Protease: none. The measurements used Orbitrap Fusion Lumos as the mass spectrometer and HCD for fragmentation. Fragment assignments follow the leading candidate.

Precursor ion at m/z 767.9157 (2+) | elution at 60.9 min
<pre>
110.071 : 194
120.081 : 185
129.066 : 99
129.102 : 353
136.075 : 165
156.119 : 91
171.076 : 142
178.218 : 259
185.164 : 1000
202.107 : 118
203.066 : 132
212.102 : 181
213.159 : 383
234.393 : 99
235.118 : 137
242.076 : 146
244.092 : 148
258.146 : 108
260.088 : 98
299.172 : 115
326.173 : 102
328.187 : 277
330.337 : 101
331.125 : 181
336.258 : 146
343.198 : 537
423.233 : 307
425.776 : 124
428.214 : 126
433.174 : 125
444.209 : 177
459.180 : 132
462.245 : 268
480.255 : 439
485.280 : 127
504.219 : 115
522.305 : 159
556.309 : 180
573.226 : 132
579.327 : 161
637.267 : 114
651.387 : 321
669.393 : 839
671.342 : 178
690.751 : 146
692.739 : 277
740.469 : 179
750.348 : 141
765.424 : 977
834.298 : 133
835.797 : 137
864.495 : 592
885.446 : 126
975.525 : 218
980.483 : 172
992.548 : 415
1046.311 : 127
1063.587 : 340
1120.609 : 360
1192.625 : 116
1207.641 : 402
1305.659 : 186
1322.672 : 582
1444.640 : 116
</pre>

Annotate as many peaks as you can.
343.198 [y3] | 480.255 [y4] | 579.327 [y5] | 765.424 [y7] | 864.495 [y8] | 992.548 [y9] | 1063.587 [y10] | 1120.609 [y11] | 1207.641 [y12] | 1322.672 [y13] | 213.159 [b2] | 328.187 [b3] | 671.342 [b7] | 1192.625 [b12] | 326.173 [y3-17] | 462.245 [y4-18] | 975.525 [y9-17] | 185.164 [a2] | 129.066 [internal-GA] | 203.066 [internal-DS] | 212.102 [internal-PN] | 235.118 [internal-HP] | 242.076 [internal-DSG-18] | 260.088 [internal-DSG] | 299.172 [internal-AQV] | 331.125 [internal-DSGA] | 423.233 [internal-SVVH] | 110.071 [H immonium]

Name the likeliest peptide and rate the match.
1. LVDSGAQVSVVHPNL: 99%

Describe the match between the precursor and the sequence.
We calculate m/z 767.9148, so the error is +1.1 ppm.